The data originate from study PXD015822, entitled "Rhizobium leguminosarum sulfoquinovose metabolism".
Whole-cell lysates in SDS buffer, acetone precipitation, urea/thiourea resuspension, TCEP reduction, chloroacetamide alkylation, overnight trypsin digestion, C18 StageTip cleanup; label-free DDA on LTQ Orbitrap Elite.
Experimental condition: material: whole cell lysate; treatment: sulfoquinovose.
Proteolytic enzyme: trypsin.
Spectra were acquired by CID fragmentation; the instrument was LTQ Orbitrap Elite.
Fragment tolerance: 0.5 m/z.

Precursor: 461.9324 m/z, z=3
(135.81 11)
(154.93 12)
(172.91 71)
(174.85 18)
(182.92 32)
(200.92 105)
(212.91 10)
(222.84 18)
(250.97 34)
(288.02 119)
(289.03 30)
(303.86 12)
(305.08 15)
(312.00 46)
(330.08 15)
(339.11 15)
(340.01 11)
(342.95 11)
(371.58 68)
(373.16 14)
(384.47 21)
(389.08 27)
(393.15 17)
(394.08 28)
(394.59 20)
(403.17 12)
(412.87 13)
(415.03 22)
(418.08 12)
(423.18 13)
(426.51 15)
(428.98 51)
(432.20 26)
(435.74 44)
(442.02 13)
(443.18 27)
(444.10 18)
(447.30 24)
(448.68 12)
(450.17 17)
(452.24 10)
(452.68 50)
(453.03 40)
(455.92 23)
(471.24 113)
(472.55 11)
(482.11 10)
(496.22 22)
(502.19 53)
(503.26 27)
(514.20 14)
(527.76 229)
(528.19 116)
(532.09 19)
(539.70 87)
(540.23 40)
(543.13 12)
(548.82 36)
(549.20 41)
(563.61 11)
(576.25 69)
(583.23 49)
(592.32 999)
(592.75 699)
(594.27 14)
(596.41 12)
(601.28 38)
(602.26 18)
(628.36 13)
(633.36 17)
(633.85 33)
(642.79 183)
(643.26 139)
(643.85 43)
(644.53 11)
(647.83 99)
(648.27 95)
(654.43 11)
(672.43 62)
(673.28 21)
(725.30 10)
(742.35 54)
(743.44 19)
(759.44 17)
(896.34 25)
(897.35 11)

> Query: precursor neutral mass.
1382.775 Da, i.e. (m/z − 1.00728) × 3.

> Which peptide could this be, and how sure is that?
1. VTELAKPIEDLR (near certain)

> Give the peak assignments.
{"b2-H2O": 182.92, "b2": 200.92, "y2": 288.02, "b3-H2O": 312.00, "y6++": 371.58, "y7++": 435.74, "b4": 443.18, "y8++": 471.24, "b5-H2O": 496.22, "y9++": 527.76, "b10-H2O++": 539.70, "b10++": 548.82, "y10++": 592.32, "y11++": 642.79, "y6": 742.35, "y6 isotope": 743.44}

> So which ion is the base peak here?
mz=592.32; ion=y10++; description=the last 10 residues (ELAKPIEDLR), charge 2+